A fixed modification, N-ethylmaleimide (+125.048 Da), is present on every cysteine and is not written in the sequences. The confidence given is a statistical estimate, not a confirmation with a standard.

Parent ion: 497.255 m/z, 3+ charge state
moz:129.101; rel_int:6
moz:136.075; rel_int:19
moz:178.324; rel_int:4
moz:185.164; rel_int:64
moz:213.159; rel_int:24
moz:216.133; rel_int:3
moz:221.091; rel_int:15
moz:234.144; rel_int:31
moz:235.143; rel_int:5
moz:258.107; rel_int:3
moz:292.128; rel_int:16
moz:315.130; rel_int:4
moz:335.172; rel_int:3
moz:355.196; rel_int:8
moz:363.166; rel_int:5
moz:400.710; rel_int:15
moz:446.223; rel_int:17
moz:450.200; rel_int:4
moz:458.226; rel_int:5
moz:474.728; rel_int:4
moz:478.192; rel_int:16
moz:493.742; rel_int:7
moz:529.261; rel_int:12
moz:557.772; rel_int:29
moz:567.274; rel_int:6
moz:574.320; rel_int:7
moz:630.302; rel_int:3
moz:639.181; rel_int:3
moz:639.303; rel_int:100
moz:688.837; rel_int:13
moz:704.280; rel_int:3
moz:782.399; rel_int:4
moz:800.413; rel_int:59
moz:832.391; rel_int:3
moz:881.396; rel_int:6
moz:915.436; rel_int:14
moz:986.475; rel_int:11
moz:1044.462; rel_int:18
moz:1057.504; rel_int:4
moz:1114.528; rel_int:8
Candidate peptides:
1) IVYGAADPEKPDSK, probability 99%
Modified residues: none
Molecular formula: C66H104N16O23
Monoisotopic mass: 1488.7460 Da
Bond coverage: 10 of 13
Order not shown by the fragments: P8-E9, P11-D12, S13-K14
Ion assignments:
moz:129.101; rel_int:6; ion:y1-H2O
moz:136.075; rel_int:19; ion:imm(Y)
moz:178.324; rel_int:4; ion:n/a
moz:185.164; rel_int:64; ion:a2
moz:213.159; rel_int:24; ion:b2
moz:216.133; rel_int:3; ion:y2-H2O
moz:221.091; rel_int:15; ion:YG internal
moz:234.144; rel_int:31; ion:y2
moz:235.143; rel_int:5; ion:n/a
moz:258.107; rel_int:3; ion:AAD internal
moz:292.128; rel_int:16; ion:YGA internal
moz:315.130; rel_int:4; ion:GAAD internal
moz:335.172; rel_int:3; ion:n/a
moz:355.196; rel_int:8; ion:PEK internal
moz:363.166; rel_int:5; ion:YGAA internal
moz:400.710; rel_int:15; ion:y7++
moz:446.223; rel_int:17; ion:y4
moz:450.200; rel_int:4; ion:n/a
moz:458.226; rel_int:5; ion:y8++
moz:474.728; rel_int:4; ion:n/a
moz:478.192; rel_int:16; ion:n/a
moz:493.742; rel_int:7; ion:y9++
moz:529.261; rel_int:12; ion:y10++
moz:557.772; rel_int:29; ion:y11++
moz:567.274; rel_int:6; ion:PEKPD internal
moz:574.320; rel_int:7; ion:y5
moz:630.302; rel_int:3; ion:y12-H2O++
moz:639.181; rel_int:3; ion:n/a
moz:639.303; rel_int:100; ion:y12++
moz:688.837; rel_int:13; ion:y13++
moz:704.280; rel_int:3; ion:n/a
moz:782.399; rel_int:4; ion:y7-H2O
moz:800.413; rel_int:59; ion:y7
moz:832.391; rel_int:3; ion:n/a
moz:881.396; rel_int:6; ion:n/a
moz:915.436; rel_int:14; ion:y8
moz:986.475; rel_int:11; ion:y9
moz:1044.462; rel_int:18; ion:n/a
moz:1057.504; rel_int:4; ion:y10
moz:1114.528; rel_int:8; ion:y11

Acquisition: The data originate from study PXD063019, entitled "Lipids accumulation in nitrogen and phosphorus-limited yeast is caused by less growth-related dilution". The study's record names Yarrowia lipolytica and Rhodotorula toruloides. The sample: strain: IFO0880; material: cells; method: label-free data-dependent acquisition, Orbitrap Fusion Lumos. Digested with trypsin. Fragmentation method: HCD.